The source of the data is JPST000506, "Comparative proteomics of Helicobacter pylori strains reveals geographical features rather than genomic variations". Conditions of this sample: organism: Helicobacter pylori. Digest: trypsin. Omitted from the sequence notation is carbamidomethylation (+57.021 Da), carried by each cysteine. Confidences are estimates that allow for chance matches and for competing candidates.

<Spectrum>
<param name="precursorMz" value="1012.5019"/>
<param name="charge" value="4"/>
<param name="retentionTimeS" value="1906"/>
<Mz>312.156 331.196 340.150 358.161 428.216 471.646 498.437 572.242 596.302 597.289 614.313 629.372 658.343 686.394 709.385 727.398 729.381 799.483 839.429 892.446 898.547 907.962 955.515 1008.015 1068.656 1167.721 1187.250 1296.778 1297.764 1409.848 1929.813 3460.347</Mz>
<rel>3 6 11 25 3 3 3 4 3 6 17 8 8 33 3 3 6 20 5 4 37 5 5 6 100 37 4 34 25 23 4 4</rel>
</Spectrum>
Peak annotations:
y3 331.196
b3-H2O 340.150
b3 358.161
b5-H2O 572.242
y6 658.343
y7 729.381
y8 892.446
y17++ 907.962
precursor-H2O++++ 1008.015
Best match: EDIMTQNYALMQHFVLVAQGMRPPVGEVYAPTESPK (60%)
Neutral mass: 4045.978 Da
Probable second peptide in the scan: SLVENAIEVGIVIGGGNIIR, 2+, precursor 1012.08. Ions: b6 614.313, y6 629.372, y7 686.394, b7 727.398, y8 799.483, y9 898.547, b9 955.515, y11 1068.656, y12 1167.721, y14 1409.848